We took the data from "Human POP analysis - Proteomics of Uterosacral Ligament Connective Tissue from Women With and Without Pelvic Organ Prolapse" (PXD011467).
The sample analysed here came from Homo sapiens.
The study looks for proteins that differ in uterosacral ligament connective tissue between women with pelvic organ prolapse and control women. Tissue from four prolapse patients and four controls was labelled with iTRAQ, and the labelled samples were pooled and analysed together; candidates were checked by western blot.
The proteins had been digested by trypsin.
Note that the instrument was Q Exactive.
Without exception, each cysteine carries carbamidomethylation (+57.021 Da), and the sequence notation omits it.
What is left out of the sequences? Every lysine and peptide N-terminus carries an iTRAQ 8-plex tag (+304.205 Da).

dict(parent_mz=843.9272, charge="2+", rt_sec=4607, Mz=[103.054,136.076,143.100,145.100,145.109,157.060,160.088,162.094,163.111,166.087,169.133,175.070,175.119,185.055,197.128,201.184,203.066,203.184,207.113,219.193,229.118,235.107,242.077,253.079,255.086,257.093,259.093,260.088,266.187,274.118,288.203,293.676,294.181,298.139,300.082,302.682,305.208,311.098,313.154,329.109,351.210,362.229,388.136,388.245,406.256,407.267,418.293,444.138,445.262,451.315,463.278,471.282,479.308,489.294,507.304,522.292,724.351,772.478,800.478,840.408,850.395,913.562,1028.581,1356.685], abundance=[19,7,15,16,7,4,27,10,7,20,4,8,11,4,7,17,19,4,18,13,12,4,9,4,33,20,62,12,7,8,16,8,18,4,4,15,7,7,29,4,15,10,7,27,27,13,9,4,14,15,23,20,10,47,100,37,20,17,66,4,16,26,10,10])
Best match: TTPPVLDSDGSFF [0.99]
Chemical formula: C70[13C]7H115N16[15N]O25
Theoretical neutral mass: 1685.8455 Da
Explained intensity: 42%
Bond coverage: 7 of 12
Termini: one end was not made by the enzyme
Order taken from the database: P3-V5, S8-S11
Annotation:
m/z 166.087: y1
m/z 242.077: SDG-H2O internal
m/z 260.088: SDG internal
m/z 294.181: PPV internal
m/z 313.154: y2
m/z 406.256: b1
m/z 407.267: PPVL internal
m/z 479.308: a2
m/z 489.294: b2-H2O
m/z 507.304: b2
m/z 522.292: PPVLD internal
m/z 772.478: a5
m/z 800.478: b5
m/z 913.562: b6
m/z 1028.581: b7
m/z 1356.685: b11-H2O